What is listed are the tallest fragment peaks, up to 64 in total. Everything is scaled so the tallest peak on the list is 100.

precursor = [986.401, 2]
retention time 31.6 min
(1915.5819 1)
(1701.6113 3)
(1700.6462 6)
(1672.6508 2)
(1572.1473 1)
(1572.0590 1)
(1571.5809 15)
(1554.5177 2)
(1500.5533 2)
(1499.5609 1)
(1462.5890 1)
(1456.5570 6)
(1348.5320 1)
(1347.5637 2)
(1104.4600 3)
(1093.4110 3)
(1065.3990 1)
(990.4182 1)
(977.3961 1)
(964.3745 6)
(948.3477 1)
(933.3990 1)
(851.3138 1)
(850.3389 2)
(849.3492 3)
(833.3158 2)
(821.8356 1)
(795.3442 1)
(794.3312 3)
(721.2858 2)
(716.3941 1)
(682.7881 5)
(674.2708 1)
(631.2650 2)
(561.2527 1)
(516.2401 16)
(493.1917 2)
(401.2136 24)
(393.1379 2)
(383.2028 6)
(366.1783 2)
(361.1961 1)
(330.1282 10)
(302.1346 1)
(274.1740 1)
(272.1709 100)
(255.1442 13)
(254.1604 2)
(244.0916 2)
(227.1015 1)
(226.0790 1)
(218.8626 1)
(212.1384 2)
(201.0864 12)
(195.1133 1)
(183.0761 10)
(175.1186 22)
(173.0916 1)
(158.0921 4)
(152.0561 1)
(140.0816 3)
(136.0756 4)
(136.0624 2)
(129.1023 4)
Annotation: 136.08 Y immonium, 158.09 y1-17, 173.09 a2, 175.12 y1, 183.08 b2-18, 201.09 b2, 227.10 int EP, 244.09 int NE, 254.16 y2-18, 255.14 y2-17, 272.17 y2, 302.13 a3, 330.13 b3, 383.20 y3-18, 393.14 int YDN, 401.21 y3, 493.19 b4, 516.24 y4, 561.25 y9^2+, 631.27 y5, 682.79 y11^2+, 794.33 y6, 821.84 y13^2+, 933.40 y7-17, 977.40 precursor-18^2+, 990.42 y8-17, 1104.46 y9-17, 1347.56 y11-17, 1456.56 b12, 1462.59 y12-17, 1571.58 b13
Proposed peptides:
* (+42.01)-SAEYDNENGRYDDEPR: 0.99
Mods: acetylation on the N-terminus | Formula: C80H114N24O35 | Calculated monoisotopic mass: 1970.7878 Da | Matched intensity: 81% | Cleavages seen: 11 of 15 | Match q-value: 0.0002 | Measured neutral mass: 1970.787 Da | Order taken from the database: S1-A2, N6-E7, N8-R10

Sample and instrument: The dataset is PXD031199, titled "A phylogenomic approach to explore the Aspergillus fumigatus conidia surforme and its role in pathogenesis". Trypsin shaving of 1e9 conidia for 5 min at 37 C, filtered, acidified, dried; nanoLC (C18, 90 min gradient) on Q Exactive HF, Top15 DDA, positive mode. The sample: material: conidial surface peptides (trypsin shaving); medium: potato dextrose agar. Proteolysis was carried out with trypsin. Spectra from Q Exactive HF.